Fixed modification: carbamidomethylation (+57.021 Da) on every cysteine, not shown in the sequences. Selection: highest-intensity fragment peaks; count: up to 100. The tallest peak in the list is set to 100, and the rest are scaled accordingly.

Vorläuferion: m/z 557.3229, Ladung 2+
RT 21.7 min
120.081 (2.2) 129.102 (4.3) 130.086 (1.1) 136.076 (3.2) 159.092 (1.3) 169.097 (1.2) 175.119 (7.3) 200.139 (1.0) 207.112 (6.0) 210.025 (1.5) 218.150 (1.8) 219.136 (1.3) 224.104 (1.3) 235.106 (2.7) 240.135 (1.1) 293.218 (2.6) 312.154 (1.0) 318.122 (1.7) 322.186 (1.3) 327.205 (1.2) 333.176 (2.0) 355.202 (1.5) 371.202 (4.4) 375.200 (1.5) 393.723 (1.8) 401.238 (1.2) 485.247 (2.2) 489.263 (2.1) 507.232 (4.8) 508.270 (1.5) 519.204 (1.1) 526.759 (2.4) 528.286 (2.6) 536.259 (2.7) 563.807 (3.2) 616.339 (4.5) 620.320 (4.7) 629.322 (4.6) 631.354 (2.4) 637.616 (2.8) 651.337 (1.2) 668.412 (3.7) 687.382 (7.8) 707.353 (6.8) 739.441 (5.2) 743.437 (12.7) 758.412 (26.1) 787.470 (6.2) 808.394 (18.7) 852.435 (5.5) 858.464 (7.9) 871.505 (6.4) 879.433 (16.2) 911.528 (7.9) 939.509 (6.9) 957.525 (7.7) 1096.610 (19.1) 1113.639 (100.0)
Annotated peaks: {"175.119": "y1", "371.202": "b3", "375.200": "y3", "668.412": "b6", "739.441": "b7", "743.437": "y7", "858.464": "y8", "911.528": "a9", "939.509": "b9", "957.525": "y9", "1113.639": "precursor"}
What it could be:
- RVDLLAAAER - firm, 99%
Chemical formula: C47H84N16O15
Matched intensity: 45%
Bonds covered: 6 of 9
Residues the ladder does not order: L4-A6, A8-E9

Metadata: organism=Chlamydomonas reinhardtii. Experimental condition: material: cells, membrane-enriched pellet; treatment: control (UV-B blocked); time: 16 h; medium: High Salt Medium. Enzyme: trypsin. Data were collected on Q Exactive HF.